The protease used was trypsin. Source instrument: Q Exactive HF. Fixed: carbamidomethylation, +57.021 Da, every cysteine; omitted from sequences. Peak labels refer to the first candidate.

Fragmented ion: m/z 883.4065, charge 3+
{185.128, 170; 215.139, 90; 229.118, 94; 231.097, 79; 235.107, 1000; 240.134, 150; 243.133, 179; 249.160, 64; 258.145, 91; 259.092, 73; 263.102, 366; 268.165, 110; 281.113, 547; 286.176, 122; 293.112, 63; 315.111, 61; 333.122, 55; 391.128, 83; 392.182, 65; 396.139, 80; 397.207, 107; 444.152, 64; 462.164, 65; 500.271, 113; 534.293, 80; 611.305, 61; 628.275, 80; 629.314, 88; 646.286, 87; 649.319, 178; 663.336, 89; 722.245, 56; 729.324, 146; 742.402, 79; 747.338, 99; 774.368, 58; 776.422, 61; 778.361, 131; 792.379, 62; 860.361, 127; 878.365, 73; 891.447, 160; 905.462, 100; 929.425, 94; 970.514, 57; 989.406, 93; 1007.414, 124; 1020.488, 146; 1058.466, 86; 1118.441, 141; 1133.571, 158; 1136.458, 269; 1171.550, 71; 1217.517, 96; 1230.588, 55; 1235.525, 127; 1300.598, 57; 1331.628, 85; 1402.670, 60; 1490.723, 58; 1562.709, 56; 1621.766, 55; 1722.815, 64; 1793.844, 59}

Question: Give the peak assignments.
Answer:
281.113	y_2
263.102	y_2-H2O
1136.458	b_10
243.133	int. LE
185.128	b_2
240.134	int. EK-H2O
729.324	b_7-H2O
1118.441	b_10-H2O
1235.525	b_11
860.361	b_8-H2O
1007.414	b_9
286.176	b_3
500.271	int. ELEK
268.165	b_3-H2O
397.207	b_4-H2O
747.338	b_7
1217.517	b_11-H2O
229.118	int. EV
929.425	y_7
989.406	b_9-H2O
258.145	int. EK
215.139	int. LT
646.286	b_6
1058.466	y_8
391.128	int. TEC
396.139	y_3
628.275	b_6-H2O
534.293	int. KEYI
231.097	int. TE
259.092	int. EE
878.365	b_8
1171.550	y_9
462.164	int. TECA
392.182	int. YID
293.112	int. EY
315.111	int. CAT-H2O
1300.598	y_10
333.122	int. CAT

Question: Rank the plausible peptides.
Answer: ALTECATMEEVLELEKEYIDFD [99%]

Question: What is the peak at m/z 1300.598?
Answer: The peak at m/z 1300.598 is y_10: the last 10 residues (ELEKEYIDFD), charge 1+.